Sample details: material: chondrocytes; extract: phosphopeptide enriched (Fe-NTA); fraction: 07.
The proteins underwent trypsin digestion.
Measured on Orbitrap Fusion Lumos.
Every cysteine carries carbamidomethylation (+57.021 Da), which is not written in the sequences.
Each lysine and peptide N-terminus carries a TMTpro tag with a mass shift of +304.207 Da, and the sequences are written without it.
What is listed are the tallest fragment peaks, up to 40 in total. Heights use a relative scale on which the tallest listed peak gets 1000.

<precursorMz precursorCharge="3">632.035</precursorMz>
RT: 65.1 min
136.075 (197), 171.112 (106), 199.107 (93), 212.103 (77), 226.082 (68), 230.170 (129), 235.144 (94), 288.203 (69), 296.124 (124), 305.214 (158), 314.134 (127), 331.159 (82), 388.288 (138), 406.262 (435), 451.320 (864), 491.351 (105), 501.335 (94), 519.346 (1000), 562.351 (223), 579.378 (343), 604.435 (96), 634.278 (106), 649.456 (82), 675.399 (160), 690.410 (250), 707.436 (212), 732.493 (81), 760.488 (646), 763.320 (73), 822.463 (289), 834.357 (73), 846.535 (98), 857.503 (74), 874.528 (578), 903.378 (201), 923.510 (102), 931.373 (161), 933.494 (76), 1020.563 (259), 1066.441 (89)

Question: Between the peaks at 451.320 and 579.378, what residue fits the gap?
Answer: The match is glutamine (Q): gap 128.058, residue mass 128.059.

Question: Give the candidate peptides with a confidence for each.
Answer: {"TIIQNPTDQQK": "99%"}

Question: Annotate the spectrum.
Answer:
- 451.320: y1 +K
- 579.378: y2 +Q
- 707.436: y3 +Q
- 822.463: y4 +D
- 923.510: y5 +T
- 1020.563: y6 +P
- 406.262: b1 +T
- 519.346: b2 +I
- 760.488: b4 +IQ
- 874.528: b5 +N
- 562.351: y2-17
- 690.410: y3-17
- 501.335: b2-18
- 857.503: b5-17
- 491.351: a2
- 604.435: a3
- 732.493: a4
- 846.535: a5
- 171.112: int. PT-28
- 199.107: int. PT
- 212.103: int. NP
- 296.124: int. PTD-18
- 314.134: int. PTD
- 305.214: intact tag

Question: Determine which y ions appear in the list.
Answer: y1, y2, y3, y4, y5 and y6.

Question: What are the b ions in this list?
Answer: b1, b2, b4 and b5.

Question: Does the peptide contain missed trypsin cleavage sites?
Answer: No site was missed.

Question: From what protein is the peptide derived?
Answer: Proliferation-associated protein 2G4 (Pa2g4, P50580), residues 200 to 210.